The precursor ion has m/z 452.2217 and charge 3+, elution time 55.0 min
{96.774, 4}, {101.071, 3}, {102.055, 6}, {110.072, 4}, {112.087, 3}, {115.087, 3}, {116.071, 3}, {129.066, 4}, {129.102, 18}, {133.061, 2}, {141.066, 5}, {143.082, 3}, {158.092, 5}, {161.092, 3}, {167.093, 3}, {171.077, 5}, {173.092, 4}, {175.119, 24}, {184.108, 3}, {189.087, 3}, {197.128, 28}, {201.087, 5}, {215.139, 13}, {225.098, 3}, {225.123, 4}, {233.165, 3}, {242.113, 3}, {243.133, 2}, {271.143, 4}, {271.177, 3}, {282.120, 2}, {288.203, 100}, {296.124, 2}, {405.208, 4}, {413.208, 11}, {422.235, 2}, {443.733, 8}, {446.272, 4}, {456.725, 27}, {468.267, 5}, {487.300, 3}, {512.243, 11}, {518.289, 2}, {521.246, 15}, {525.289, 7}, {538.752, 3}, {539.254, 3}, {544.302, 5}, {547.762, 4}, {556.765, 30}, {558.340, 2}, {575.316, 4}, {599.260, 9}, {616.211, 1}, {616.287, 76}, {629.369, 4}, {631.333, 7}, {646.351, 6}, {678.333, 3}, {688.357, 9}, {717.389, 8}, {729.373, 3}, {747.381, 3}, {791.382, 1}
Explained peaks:
y1 +R	175.12
y3 +VH[Carbamidomethyl]	468.27
y4 +G	525.29
y5 +Y	688.36
y6++ +H	413.21
y7++ +S	456.73
y8++ +E	521.25
y9++ +A	556.77
b2 +EL	243.13
y1-NH3	158.09
y9-H2O++	547.76
b2-H2O	225.12
a1	102.06
a2	215.14
immonium H	110.07
immonium R-NH3	112.09
Peptide call: ELAESHYGVH[Carbamidomethyl]R
Match confidence: likely, 65%
Other candidates: ELAESH[Carbamidomethyl]YGVHR, long shot, 10%
Neutral mass: 1353.643 Da

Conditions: The proteins were cleaved with trypsin. The peptide ions were fragmented by HCD; the mass spectrometer was Q Exactive.